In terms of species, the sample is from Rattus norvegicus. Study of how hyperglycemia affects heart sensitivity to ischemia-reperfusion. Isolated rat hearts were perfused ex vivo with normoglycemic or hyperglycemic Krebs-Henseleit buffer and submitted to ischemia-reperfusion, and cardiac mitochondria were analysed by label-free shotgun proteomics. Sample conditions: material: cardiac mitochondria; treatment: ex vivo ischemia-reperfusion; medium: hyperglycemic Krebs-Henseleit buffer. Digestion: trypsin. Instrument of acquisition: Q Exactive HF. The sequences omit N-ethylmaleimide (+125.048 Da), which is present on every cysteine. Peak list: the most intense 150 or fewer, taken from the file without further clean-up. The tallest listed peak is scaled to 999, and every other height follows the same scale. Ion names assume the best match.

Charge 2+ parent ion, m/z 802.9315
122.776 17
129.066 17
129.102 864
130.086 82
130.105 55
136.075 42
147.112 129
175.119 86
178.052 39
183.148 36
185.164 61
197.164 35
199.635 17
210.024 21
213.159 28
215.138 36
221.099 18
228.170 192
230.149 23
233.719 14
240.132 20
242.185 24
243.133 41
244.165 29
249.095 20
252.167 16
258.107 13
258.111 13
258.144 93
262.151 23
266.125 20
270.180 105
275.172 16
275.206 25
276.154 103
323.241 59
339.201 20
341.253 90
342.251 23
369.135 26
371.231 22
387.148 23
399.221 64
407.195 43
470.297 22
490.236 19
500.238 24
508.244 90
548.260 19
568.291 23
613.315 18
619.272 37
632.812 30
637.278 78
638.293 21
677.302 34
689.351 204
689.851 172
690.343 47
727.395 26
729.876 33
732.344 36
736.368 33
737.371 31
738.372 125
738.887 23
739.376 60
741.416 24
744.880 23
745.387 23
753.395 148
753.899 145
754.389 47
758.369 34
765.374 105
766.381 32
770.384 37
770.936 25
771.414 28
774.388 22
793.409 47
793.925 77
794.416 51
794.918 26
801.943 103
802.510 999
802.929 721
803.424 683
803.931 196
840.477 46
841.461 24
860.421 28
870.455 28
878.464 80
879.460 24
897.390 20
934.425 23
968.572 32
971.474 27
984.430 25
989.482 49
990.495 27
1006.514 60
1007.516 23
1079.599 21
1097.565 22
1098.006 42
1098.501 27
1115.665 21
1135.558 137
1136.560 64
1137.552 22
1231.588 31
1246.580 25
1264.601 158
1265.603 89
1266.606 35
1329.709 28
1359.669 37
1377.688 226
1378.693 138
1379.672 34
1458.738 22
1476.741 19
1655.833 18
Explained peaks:
129.102: y_1-H2O+
130.086: y_1-NH3+
130.105: y_1-H2O+ 13C
147.112: y_1+
215.138: internal-LE-CO
228.170: b_2+
242.185: internal-KL
243.133: internal-LE
258.107: internal-EQ
258.144: y_2-H2O+
276.154: y_2+
323.241: b_3-H2O+
341.253: b_3+
387.148: internal-EEQ
407.195: y_3+
470.297: b_4+
490.236: y_4-H2O+
508.244: y_4+
568.291: y_9++
619.272: y_5-H2O+
632.812: y_10++
637.278: y_5+
689.351: y_11++
689.851: y_11++ 13C
727.395: b_6+
729.876: b_12++
744.880: y_12-NH3++
745.387: y_12-NH3++ 13C
753.395: y_12++
753.899: y_12++ 13C
765.374: y_6+
766.381: y_6+ 13C
793.925: prec-H2O++
794.416: prec-NH3++
794.918: prec-NH3++ 13C
802.929: prec++
803.424: prec++ 13C
803.931: prec++ 13C2
840.477: b_7+
878.464: y_7+
879.460: y_7+ 13C
968.572: b_8+
989.482: y_8-NH3+
1006.514: y_8+
1007.516: y_8+ 13C
1079.599: b_9-H2O+
1135.558: y_9+
1136.560: y_9+ 13C
1246.580: y_10-H2O+
1264.601: y_10+
1265.603: y_10+ 13C
1266.606: y_10+ 13C2
1329.709: b_11+
1359.669: y_11-H2O+
1377.688: y_11+
1378.693: y_11+ 13C
1458.738: b_12+
Putative peptide: VKLEEQLKETMEK
Posterior probability: 99%
Mods: none
Error: -0.4 ppm
Intensity explained: 66%
Bonds covered: 12 of 12
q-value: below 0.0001
Species: Rattus norvegicus